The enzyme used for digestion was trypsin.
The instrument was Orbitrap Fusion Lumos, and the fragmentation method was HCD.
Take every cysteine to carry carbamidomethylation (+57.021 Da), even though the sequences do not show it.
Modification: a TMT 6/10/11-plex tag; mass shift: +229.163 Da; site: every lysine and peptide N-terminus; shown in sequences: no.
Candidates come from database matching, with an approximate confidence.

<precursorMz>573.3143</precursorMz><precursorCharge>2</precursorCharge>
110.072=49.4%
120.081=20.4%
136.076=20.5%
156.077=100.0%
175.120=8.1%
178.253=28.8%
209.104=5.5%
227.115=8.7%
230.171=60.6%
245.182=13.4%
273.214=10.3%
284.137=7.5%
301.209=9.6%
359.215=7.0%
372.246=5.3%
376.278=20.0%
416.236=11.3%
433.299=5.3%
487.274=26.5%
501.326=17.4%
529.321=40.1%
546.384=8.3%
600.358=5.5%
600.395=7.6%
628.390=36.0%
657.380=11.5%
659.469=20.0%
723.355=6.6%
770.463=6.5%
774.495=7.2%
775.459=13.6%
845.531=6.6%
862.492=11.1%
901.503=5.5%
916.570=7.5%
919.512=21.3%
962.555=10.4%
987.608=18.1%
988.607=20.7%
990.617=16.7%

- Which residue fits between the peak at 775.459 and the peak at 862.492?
  The gap comes to 87.033. The residue that fits is serine (S), residue mass 87.032.

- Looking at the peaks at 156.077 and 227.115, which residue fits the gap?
  A gap of 71.038 fits alanine (A), residue mass 71.037.

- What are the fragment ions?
  156.077 [y1 +H] | 227.115 [y2 +A] | 284.137 [y3 +G] | 359.215 [b1 +E] | 416.236 [b2 +G] | 529.321 [b3 +L] | 628.390 [b4 +V] | 775.459 [b5 +F] | 862.492 [b6 +S] | 919.512 [b7 +G] | 209.104 [y2-18] | 901.503 [b7-18] | 501.326 [a3] | 600.395 [a4] | 110.072 [imm H] | 120.081 [imm F] | 230.171 [cleaved tag]

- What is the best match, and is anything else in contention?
  1. EGLVFSGAH - almost certain, 99%

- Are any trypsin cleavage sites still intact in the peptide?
  There are none.

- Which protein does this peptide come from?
  Probable nitronate monooxygenase (Dhaf_3815, B8FRS1), residues 282 to 290.

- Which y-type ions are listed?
  y1, y2 and y3.